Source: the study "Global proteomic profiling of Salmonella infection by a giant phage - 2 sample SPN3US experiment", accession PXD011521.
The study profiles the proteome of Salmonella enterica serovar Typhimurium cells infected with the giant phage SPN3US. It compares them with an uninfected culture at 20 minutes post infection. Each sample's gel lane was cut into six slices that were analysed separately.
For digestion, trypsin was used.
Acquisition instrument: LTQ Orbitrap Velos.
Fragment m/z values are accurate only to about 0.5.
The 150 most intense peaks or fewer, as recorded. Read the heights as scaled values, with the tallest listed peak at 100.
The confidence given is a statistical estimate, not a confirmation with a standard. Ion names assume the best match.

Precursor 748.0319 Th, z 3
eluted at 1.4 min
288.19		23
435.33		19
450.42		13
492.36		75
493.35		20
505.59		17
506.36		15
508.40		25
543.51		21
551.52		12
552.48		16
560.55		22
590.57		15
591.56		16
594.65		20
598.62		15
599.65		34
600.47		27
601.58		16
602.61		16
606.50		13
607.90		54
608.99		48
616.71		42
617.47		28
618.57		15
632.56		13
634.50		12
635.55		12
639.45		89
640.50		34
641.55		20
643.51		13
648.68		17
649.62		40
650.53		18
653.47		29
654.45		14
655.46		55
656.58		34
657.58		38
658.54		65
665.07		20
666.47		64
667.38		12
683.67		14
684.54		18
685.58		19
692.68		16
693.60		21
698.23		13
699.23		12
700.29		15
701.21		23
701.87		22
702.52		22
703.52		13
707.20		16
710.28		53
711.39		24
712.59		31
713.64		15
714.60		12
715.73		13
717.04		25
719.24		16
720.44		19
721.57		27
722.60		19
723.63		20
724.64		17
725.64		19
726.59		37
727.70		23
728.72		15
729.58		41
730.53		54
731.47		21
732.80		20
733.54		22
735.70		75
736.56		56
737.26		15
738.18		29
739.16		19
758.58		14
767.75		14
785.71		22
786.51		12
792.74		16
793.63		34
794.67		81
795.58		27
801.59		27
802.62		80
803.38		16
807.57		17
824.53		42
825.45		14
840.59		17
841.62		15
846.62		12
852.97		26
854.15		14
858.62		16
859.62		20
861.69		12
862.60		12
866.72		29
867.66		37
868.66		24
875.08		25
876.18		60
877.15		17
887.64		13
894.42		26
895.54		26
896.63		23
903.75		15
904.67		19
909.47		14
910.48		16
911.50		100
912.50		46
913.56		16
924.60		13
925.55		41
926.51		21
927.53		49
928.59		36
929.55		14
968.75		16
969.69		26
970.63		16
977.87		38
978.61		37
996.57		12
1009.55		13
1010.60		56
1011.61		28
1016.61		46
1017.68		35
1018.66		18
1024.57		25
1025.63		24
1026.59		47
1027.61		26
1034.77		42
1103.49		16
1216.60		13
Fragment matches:
m/z 288.19: y2 +LR
m/z 435.33: y3 +F
m/z 492.36: y4 +G
m/z 639.45: y5 +F
m/z 824.53: y7 +NA
m/z 911.50: y8 +S
m/z 1010.60: y9 +V
m/z 720.44: y13^2+
m/z 616.71: b11^2+
m/z 666.47: b12^2+ +V
m/z 802.62: b15^2+ +SNA
m/z 876.18: b16^2+ +F
m/z 904.67: b17^2+ +G
m/z 977.87: b18^2+ +F
m/z 1034.77: b19^2+ +L
m/z 710.28: b13^2+ or y6
m/z 493.35: y4 13C
m/z 640.50: y5 13C
m/z 825.45: y7 13C
m/z 912.50: y8 13C
m/z 1011.61: y9 13C
Matches:
1. STLGH[Oxidation]QYDNSLVSNAFGFLR [0.70]
2. other [0.30]
Neutral mass: 2241.074 Da